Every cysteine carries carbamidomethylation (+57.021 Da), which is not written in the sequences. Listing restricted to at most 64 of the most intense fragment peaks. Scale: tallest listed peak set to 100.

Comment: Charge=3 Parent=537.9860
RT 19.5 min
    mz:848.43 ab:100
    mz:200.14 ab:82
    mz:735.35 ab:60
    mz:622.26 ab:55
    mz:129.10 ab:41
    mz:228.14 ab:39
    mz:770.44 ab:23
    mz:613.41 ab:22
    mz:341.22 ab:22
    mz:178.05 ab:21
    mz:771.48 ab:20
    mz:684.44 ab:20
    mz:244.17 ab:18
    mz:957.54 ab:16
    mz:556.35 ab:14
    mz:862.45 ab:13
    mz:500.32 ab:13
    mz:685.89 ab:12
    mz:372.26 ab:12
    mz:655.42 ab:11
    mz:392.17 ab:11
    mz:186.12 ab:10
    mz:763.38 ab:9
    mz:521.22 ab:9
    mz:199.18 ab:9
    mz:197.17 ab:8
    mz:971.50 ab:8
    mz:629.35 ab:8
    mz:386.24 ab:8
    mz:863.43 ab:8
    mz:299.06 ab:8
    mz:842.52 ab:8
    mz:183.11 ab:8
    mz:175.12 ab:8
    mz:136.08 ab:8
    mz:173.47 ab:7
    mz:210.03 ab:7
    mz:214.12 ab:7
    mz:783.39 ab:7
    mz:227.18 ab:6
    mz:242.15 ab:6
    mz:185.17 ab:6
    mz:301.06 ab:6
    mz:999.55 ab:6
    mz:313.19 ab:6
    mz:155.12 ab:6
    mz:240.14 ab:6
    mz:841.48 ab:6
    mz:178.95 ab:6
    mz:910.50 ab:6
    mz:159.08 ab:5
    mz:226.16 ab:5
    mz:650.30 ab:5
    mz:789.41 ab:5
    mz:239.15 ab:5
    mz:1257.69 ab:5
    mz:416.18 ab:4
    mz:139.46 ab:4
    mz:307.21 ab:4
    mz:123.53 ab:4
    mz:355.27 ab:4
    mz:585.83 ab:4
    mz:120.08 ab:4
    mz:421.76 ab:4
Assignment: KILSGGVDASALQKPK - 99%
Chemical formula: C71H126N20O22 | Theoretical neutral mass: 1610.9356 Da | Precursor mass error: +0.4 ppm | Protein: Transcription termination factor Rho (rho, Q1PUV0) | Protein positions: 315-330 | Peptide ends: one end was not made by the enzyme | Residues whose order the peaks leave open: K1-I2, P15-K16
Marked peaks: y2 = 244.17, y3 = 372.26, y4 = 500.32, y5 = 613.41, y5++ = 307.21, y6 = 684.44, y7 = 771.48, y7++ = 386.24, y8 = 842.52, y8++ = 421.76, y9 = 957.54, y12++ = 585.83, y13 = 1257.69, y13++ = 629.35, y14++ = 685.89, b3 = 355.27, b6 = 556.35, b7 = 655.42, b8 = 770.44, b9 = 841.48, b11 = 999.55, y1-H2O = 129.10, y2-H2O = 226.16, y4-NH3++ = 242.15, b10-H2O = 910.50, int(GGV) = 214.12, int(ALQ) = 313.19

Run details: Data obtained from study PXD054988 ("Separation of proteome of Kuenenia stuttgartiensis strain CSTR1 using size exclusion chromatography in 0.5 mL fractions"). Sample species: Candidatus Kuenenia stuttgartensis. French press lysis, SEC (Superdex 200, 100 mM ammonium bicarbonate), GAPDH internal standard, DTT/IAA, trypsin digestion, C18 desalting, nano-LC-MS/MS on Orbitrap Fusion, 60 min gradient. Peptides were produced with trypsin as the protease. Acquired on Orbitrap Fusion with HCD.